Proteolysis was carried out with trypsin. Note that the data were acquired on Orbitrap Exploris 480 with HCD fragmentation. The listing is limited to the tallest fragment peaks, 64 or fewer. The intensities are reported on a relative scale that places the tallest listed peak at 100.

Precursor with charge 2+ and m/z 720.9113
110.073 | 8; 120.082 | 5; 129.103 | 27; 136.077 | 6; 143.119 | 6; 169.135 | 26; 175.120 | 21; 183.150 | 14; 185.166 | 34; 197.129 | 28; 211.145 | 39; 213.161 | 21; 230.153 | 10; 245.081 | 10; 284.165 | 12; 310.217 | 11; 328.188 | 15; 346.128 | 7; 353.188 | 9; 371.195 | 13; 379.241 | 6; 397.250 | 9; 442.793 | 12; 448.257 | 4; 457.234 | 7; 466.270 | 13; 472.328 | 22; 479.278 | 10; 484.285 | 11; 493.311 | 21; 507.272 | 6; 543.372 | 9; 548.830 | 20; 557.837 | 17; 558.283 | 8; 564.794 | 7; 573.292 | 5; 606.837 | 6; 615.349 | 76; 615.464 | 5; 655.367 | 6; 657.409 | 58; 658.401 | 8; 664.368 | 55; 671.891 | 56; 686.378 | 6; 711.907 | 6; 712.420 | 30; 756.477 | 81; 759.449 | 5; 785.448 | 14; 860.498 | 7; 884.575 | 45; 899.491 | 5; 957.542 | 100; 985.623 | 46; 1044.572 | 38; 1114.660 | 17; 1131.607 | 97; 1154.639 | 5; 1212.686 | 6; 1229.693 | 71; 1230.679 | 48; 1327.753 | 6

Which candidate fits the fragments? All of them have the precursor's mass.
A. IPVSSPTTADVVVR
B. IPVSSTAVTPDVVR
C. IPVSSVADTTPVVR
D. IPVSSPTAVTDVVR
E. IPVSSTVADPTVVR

The answer is A, IPVSSPTTADVVVR.

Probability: 99%
Assignments: y1 (175.12), a2 (183.15), b2 (211.15), internal-PVS (284.17), b3 (310.22), internal-PVSS (371.20), b4-H2O (379.24), b4 (397.25), b5-H2O (466.27), y4 (472.33), y9²⁺ (479.28), b5 (484.29), y12-H2O²⁺ (606.84), y13-H2O²⁺ (655.37), y6 (658.40), y13²⁺ (664.37), prec-H2O²⁺ (711.91), y7 (759.45), y8 (860.50), y9 (957.54), y10 (1044.57), y11 (1131.61), y12-H2O (1212.69), y12 (1230.68), y13 (1327.75)